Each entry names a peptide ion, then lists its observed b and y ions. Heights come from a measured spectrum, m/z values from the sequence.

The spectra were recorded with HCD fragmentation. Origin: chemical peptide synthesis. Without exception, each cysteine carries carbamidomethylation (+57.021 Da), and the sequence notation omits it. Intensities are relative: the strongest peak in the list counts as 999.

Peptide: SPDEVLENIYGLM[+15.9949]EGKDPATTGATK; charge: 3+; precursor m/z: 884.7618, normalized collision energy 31
{147.113, 172} [y1]
{185.092, 333} [b2]
{248.160, 232} [y2]
{300.119, 524} [b3]
{319.198, 75} [y3]
{376.219, 221} [y4]
{429.162, 959} [b4]
{477.267, 188} [y5]
{523.777, 34} [y11 2+]
{528.230, 488} [b5]
{578.314, 156} [y6]
{641.314, 127} [b6]
{649.352, 29} [y7]
{661.816, 107} [y13 2+]
{718.359, 106} [y14 2+]
{746.404, 999} [y8]
{746.869, 214} [y15 2+]
{770.357, 88} [b7]
{828.401, 408} [y16 2+]
{861.431, 272} [y9]
{884.943, 561} [y17 2+]
{896.427, 29} [b16 2+]
{941.964, 168} [y18 2+]
{989.526, 91} [y10]
{997.484, 136} [b9]
{1006.486, 207} [y19 2+]
{1046.548, 295} [y11]
{1063.028, 359} [y20 2+]
{1112.562, 171} [y21 2+]
{1175.590, 150} [y12]
{1234.597, 87} [y23 2+]
{1322.626, 112} [y13]
{1492.731, 120} [y15]
{1655.795, 76} [y16]

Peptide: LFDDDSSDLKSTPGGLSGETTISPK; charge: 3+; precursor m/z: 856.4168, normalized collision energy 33
{147.113, 166} [y1]
{244.166, 764} [y2]
{261.160, 460} [b2]
{331.198, 711} [y3]
{376.187, 208} [b3]
{444.282, 87} [y4]
{491.214, 77} [b4]
{545.329, 100} [y5]
{606.241, 49} [b5]
{622.330, 402} [y13 2+]
{646.377, 222} [y6]
{672.854, 46} [y14 2+]
{775.420, 78} [y7]
{780.417, 172} [y16 2+]
{832.441, 406} [y8]
{836.959, 102} [y17 2+]
{895.332, 66} [b8]
{919.473, 669} [y9]
{937.989, 101} [y19 2+]
{981.505, 83} [y20 2+]
{1008.416, 51} [b9]
{1032.557, 51} [y10]
{1039.018, 89} [y21 2+]
{1089.579, 123} [y11]
{1096.532, 149} [y22 2+]
{1136.511, 36} [b10]
{1146.600, 292} [y12]
{1154.045, 331} [y23 2+]
{1223.543, 49} [b11]
{1227.580, 100} [y24 2+]
{1243.653, 999} [y13]
{1324.590, 90} [b12]
{1344.701, 119} [y14]
{1431.733, 268} [y15]
{1559.828, 55} [y16]

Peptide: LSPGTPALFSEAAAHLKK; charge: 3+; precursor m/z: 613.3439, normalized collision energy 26
{147.113, 47} [y1]
{201.123, 252} [b2]
{275.208, 18} [y2]
{369.735, 10} [y7 2+]
{388.292, 20} [y3]
{434.256, 7} [y8 2+]
{477.772, 29} [y9 2+]
{525.351, 21} [y4]
{551.306, 33} [y10 2+]
{596.388, 25} [y5]
{607.848, 9} [y11 2+]
{667.425, 46} [y6]
{691.893, 448} [y13 2+]
{738.462, 38} [y7]
{742.417, 104} [y14 2+]
{770.928, 200} [y15 2+]
{819.454, 999} [y16 2+]
{862.970, 92} [y17 2+]
{867.505, 12} [y8]
{954.537, 50} [y9]
{1101.605, 33} [y10]
{1382.779, 8} [y13]

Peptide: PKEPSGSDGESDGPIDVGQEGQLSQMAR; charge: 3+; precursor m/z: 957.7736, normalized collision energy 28
{175.119, 132} [y1]
{226.155, 193} [b2]
{246.156, 105} [y2]
{355.198, 216} [b3]
{377.197, 127} [y3]
{505.255, 152} [y4]
{539.282, 44} [b5]
{574.280, 16} [y10 2+]
{592.287, 517} [y5]
{593.747, 42} [b12 2+]
{596.304, 27} [b6]
{602.791, 20} [y11 2+]
{622.257, 97} [b13 2+]
{652.325, 26} [y12 2+]
{670.784, 123} [b14 2+]
{683.336, 51} [b7]
{705.371, 355} [y6]
{727.326, 106} [b15 2+]
{784.839, 671} [b16 2+]
{798.363, 166} [b8]
{814.907, 47} [y15 2+]
{833.430, 136} [y7]
{834.373, 113} [b17 2+]
{855.384, 56} [b9]
{862.884, 42} [b18 2+]
{890.451, 758} [y8]
{926.913, 53} [b19 2+]
{984.427, 145} [b10]
{991.435, 48} [b20 2+]
{1019.494, 470} [y9]
{1071.459, 74} [b11]
{1147.552, 196} [y10]
{1186.486, 275} [b12]
{1204.574, 999} [y11]
{1243.507, 197} [b13]
{1259.062, 18} [y25 2+]
{1303.642, 216} [y12]
{1313.582, 21} [b26 2+]
{1340.560, 18} [b14]
{1387.630, 19} [y27 2+]
{1418.669, 270} [y13]
{1453.644, 63} [b15]
{1531.753, 22} [y14]
{1568.671, 80} [b16]
{1667.740, 55} [b17]
{1724.761, 35} [b18]

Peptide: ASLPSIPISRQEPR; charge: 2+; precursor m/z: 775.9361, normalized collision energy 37
{159.076, 61} [b2]
{175.119, 206} [y1]
{272.172, 999} [y2]
{369.213, 27} [b4]
{401.214, 10} [y3]
{456.245, 22} [b5]
{491.775, 84} [y8 2+]
{529.273, 37} [y4]
{548.317, 37} [y9 2+]
{569.329, 9} [b6]
{591.833, 10} [y10 2+]
{640.354, 288} [b12 2+]
{640.359, 288} [y11 2+]
{696.902, 55} [y12 2+]
{740.418, 17} [y13 2+]
{772.406, 18} [y6]
{982.543, 175} [y8]
{1022.599, 35} [b10]
{1095.627, 13} [y9]
{1150.658, 12} [b11]
{1182.659, 22} [y10]
{1279.700, 284} [b12]
{1279.712, 284} [y11]
{1376.753, 10} [b13]

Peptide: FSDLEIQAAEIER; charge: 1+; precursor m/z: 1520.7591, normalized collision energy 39
{175.119, 999} [y1]
{235.108, 122} [b2]
{304.162, 124} [y2]
{350.135, 896} [b3]
{417.246, 337} [y3]
{463.219, 188} [b4]
{592.261, 402} [b5]
{688.362, 195} [y6]
{929.505, 312} [y8]
{1171.632, 712} [y10]

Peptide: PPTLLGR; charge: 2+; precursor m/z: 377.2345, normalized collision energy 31
{175.119, 81} [y1]
{195.113, 41} [b2]
{232.140, 37} [y2]
{296.160, 10} [b3]
{328.708, 551} [y6 2+]
{345.224, 123} [y3]
{409.245, 16} [b4]
{458.309, 271} [y4]
{559.356, 458} [y5]
{656.409, 999} [y6]

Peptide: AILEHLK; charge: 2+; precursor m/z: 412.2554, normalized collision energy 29
{147.113, 42} [y1]
{185.128, 229} [b2]
{260.197, 65} [y2]
{298.213, 11} [b3]
{320.195, 83} [y5 2+]
{376.737, 71} [y6 2+]
{397.256, 247} [y3]
{526.298, 202} [y4]
{564.314, 15} [b5]
{639.382, 999} [y5]
{677.398, 7} [b6]
{752.466, 50} [y6]

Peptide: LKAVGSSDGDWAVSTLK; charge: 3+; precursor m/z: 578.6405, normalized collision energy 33
{147.113, 197} [y1]
{242.186, 136} [b2]
{260.197, 145} [y2]
{313.223, 81} [b3]
{361.245, 125} [y3]
{402.734, 36} [y7 2+]
{412.292, 92} [b4]
{448.277, 569} [y4]
{465.730, 23} [b10 2+]
{469.313, 23} [b5]
{546.272, 23} [y10 2+]
{547.345, 771} [y5]
{556.345, 53} [b6]
{558.770, 22} [b11 2+]
{594.288, 33} [b12 2+]
{618.382, 999} [y6]
{643.377, 24} [b7]
{711.349, 28} [y14 2+]
{746.868, 45} [y15 2+]
{758.404, 56} [b8]
{804.461, 268} [y7]
{815.426, 38} [b9]
{919.488, 39} [y8]
{930.453, 408} [b10]
{976.510, 77} [y9]
{1091.537, 32} [y10]
{1116.532, 38} [b11]
{1187.569, 37} [b12]

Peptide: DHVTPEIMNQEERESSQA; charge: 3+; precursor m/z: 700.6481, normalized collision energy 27
{218.114, 234} [y2]
{253.093, 492} [b2]
{305.146, 205} [y3]
{352.162, 418} [b3]
{396.698, 161} [b7 2+]
{453.209, 520} [b4]
{583.269, 298} [b10 2+]
{679.305, 632} [b6]
{792.389, 999} [b7]
{806.364, 301} [y7]
{854.883, 254} [b14 2+]
{898.399, 274} [b15 2+]
{923.429, 340} [b8]
{924.426, 225} [y16 2+]
{935.406, 305} [y8]

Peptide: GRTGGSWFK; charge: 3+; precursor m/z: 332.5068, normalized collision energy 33
{147.113, 999} [y1]
{214.130, 192} [b2]
{294.181, 714} [y2]
{315.178, 80} [b3]
{372.199, 141} [b4]
{429.220, 359} [b5]
{480.261, 108} [y3]
{516.253, 122} [b6]
{567.293, 49} [y4]
{681.336, 23} [y6]

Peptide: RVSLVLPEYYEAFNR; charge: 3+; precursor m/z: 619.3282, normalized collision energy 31
{175.119, 58} [y1]
{218.619, 3} [y3 2+]
{278.184, 9} [b5 2+]
{289.162, 60} [y2]
{334.726, 19} [b6 2+]
{383.253, 30} [b7 2+]
{400.190, 19} [y6 2+]
{436.230, 155} [y3]
{447.774, 12} [b8 2+]
{456.293, 112} [b4]
{481.722, 12} [y7 2+]
{507.267, 400} [y4]
{529.306, 18} [b9 2+]
{555.361, 635} [b5]
{594.770, 298} [y9 2+]
{610.837, 17} [b10 2+]
{636.310, 470} [y5]
{651.312, 20} [y10 2+]
{668.445, 999} [b6]
{765.498, 4} [b7]
{799.373, 432} [y6]
{894.541, 441} [b8]
{962.437, 354} [y7]
{1057.604, 159} [b9]
{1091.479, 138} [y8]
{1188.532, 218} [y9]
{1220.667, 17} [b10]
{1301.616, 6} [y10]
{1420.747, 5} [b12]

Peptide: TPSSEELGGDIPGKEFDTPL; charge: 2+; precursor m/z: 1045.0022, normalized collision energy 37
{199.108, 280} [b2]
{229.155, 999} [y2]
{286.140, 97} [b3]
{330.202, 92} [y3]
{373.172, 100} [b4]
{502.214, 171} [b5]
{631.257, 290} [b6]
{744.341, 136} [b7]
{801.362, 43} [b8]
{849.435, 43} [y7]
{906.457, 20} [y8]
{973.411, 300} [b10]
{1003.509, 299} [y9]
{1086.495, 77} [b11]
{1116.594, 42} [y10]
{1345.663, 20} [y13]